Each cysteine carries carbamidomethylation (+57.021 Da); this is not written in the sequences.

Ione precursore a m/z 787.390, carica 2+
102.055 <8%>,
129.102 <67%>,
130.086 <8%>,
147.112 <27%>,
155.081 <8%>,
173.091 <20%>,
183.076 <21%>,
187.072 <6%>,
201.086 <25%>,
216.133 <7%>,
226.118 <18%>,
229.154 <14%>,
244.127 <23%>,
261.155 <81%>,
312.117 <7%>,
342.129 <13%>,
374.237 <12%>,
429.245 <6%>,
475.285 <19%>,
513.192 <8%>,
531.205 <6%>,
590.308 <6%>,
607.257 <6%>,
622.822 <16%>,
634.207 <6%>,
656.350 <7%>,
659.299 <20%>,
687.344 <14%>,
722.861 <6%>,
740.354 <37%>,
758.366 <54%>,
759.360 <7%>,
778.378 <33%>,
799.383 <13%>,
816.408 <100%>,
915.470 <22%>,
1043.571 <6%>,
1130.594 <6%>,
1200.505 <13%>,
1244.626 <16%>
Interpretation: EAEGGSKVPEDTLNK
Assignment confidence: confident, 99%
Chemical formula: C65H108N18O27; Intensity explained: 89%; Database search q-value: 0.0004; Measured neutral mass: 1572.765 Da
Ion assignments:
mz,ion
147.112,y1+
261.155,y2+
374.237,y3+
475.285,y4+
590.308,y5+
816.408,y7+
915.470,y8+
1043.571,y9+
1130.594,y10+
1244.626,y12+
622.822,y12++
687.344,y13++
722.861,y14++
201.086,b2+
531.205,b6+
659.299,b7+
758.366,b8+
129.102,y1-H2O+
130.086,y1-NH3+
244.127,y2-NH3+
799.383,y7-NH3+
183.076,b2-H2O+
312.117,b3-H2O+
513.192,b6-H2O+
740.354,b8-H2O+
102.055,a1+
173.091,a2+
778.378,p-H2O++
187.072,internal EG
216.133,internal SK
342.129,internal PED

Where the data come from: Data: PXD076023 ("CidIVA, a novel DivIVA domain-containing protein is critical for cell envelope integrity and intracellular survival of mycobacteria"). FLAG immunoprecipitation from cell lysates; reduction with TCEP, alkylation with iodoacetamide, trypsin digestion 16 h at 37 °C, C18 cleanup; LC-MS/MS on Orbitrap, Proteome Discoverer results. Sample details: organism: Mycobacterium smegmatis; material: cell lysate immunoprecipitate; treatment: anti-FLAG pull-down; time: 12 h growth. The protease here was trypsin. Data were collected with HCD fragmentation on orbitrap.